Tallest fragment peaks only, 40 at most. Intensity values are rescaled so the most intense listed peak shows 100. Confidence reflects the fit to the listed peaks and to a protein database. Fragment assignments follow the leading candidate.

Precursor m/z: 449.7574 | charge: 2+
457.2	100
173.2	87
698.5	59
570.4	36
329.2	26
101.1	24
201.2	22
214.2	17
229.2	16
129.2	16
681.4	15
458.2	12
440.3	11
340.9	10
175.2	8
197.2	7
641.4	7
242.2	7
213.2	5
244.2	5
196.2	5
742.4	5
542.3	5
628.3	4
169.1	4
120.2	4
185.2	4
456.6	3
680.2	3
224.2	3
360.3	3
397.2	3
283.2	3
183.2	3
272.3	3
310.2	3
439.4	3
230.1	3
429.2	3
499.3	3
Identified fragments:
m/z 457.2: y4
m/z 173.2: a2
m/z 698.5: y6
m/z 570.4: y5
m/z 329.2: b3
m/z 201.2: b2
m/z 229.2: y4^2+
m/z 681.4: y6-17
m/z 458.2: y4 iso1
m/z 440.3: y4-17
m/z 175.2: y1
m/z 360.3: y3
m/z 183.2: b2-18
m/z 272.3: y2-17
Candidate sequences:
1. SIQIPANR (0.99)
Modified residues: none | Formula: C38H67N13O12 | Error: -3.3 ppm | Cleavages seen: 5 of 7 | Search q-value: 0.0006 | From protein: C-myc promoter-binding protein (DENND4A, Q7Z401) | Observed mass: 897.500 Da

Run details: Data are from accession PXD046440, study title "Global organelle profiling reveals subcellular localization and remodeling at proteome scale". The study's record names Homo sapiens and Human coronavirus OC43. The study maps the subcellular location of human proteins by immuno-capture of organelles and subcellular structures from HEK293 cells carrying CRISPR-introduced endogenous tags, followed by mass spectrometry. It also profiles how protein localization changes after infection with coronavirus OC43. A centrifugation-based nuclear/organelle/cytosol fractionation complements the immunoprecipitations. Sample details: strain: HEK293; material: cells. Digestion enzyme: trypsin. Spectra were recorded on Orbitrap Fusion Lumos using HCD fragmentation. Fragments were measured at unit resolution, so match them within 0.5 m/z.